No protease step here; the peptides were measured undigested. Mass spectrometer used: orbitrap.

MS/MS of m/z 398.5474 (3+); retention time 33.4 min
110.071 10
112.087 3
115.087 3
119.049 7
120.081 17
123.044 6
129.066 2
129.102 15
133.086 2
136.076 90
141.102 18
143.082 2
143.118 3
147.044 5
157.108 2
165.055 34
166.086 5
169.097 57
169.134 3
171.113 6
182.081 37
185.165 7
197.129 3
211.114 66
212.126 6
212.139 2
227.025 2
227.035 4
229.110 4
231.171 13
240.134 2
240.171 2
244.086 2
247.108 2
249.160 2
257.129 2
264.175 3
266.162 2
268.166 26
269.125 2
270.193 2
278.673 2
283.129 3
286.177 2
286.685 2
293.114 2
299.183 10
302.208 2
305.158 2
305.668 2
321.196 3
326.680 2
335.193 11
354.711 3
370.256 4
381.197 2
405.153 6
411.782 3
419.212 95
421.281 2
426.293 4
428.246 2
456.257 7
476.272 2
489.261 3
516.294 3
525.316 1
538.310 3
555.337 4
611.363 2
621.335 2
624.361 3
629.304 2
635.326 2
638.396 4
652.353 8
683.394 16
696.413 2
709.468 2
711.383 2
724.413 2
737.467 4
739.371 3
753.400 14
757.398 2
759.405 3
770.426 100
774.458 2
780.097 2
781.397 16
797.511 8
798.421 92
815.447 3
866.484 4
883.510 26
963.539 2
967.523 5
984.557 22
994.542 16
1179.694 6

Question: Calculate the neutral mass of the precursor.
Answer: It comes to 1192.620 Da, via (m/z − 1.00728) × 3.

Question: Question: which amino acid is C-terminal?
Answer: That is tyrosine (Y).

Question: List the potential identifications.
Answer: RLRENELTY
How sure: high, 99%
Lower-ranked matches: none in contention

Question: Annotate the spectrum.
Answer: 182.081 y1 +Y; 283.129 y2 +T; 270.193 b2 +RL; 426.293 b3 +R; 555.337 b4 +E; 335.193 b5++ +N; 798.421 b6 +E; 456.257 b7++ +L; 538.310 b4-NH3; 652.353 b5-NH3; 326.680 b5-NH3++; 781.397 b6-NH3; 994.542 b8-H2O; 770.426 a6; 112.087 immonium R-NH3; 136.076 immonium Y

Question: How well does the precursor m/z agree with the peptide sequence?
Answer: Against the calculated m/z of 398.5473, the error is +0.3 ppm.

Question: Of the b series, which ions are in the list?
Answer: b2, b3, b4, b5, b6 and b7.